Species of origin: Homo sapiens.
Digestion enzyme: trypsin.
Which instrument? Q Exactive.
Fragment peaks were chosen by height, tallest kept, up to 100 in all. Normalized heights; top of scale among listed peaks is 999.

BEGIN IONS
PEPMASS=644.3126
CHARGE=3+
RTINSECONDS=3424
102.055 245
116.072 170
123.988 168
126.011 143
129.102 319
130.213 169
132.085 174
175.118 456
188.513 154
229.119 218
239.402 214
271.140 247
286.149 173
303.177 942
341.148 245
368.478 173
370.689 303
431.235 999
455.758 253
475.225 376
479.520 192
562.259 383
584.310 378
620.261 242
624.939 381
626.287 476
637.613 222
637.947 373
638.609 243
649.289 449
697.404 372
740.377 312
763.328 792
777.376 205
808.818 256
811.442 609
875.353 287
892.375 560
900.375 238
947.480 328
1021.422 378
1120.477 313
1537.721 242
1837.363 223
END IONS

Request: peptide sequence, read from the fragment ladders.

For precursor m/z 644.3126 and charge 3+: neutral mass 1929.916 Da.

Series: y; read from: C-terminus; start: water plus a proton (19.018):
y1 175.118: +156.100 = R
y2 303.177: +128.059 = Q
y4 475.225: +172.048 = perhaps D + G (order unknown)
y5 562.259: +87.034 = S
y6 649.289: +87.030 = S
y7 763.328: +114.039 = N
y8 892.375: +129.047 = E
y9 1021.422: +129.047 = E
y10 1120.477: +99.055 = V
Delta (MH+ - last y): 810.45 = a stretch of undetermined residues

b ladder from the N-terminus, baseline proton = 1.007:
b ion 584.310: +583.303 = a stretch of undetermined residues
b ion 697.404: +113.094 = L/I
b ion 811.442: +114.038 = N

Putting the steps together: [gap 583.303]LNVEENSS[gap 172.048]QR. This is not a full sequence. L = Leu or Ile.

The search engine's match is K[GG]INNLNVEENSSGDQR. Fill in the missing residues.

583.303: K[GG]INN, 583.308 by calculation
172.048: GD, 172.048 by calculation
Calculated mass 1929.914 Da; observed 1929.916 Da.

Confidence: 99%
Marked peaks:
imm E: 102.055
y1+: 175.118
int VE: 229.119
y2-NH3+: 286.149
y2+: 303.177
b7++: 455.758
y4+: 475.225
y5+: 562.259
b4+: 584.310
y6+: 649.289
b5+: 697.404
y7+: 763.328
b6+: 811.442
y8-NH3+: 875.353
y8+: 892.375
y9+: 1021.422
y10+: 1120.477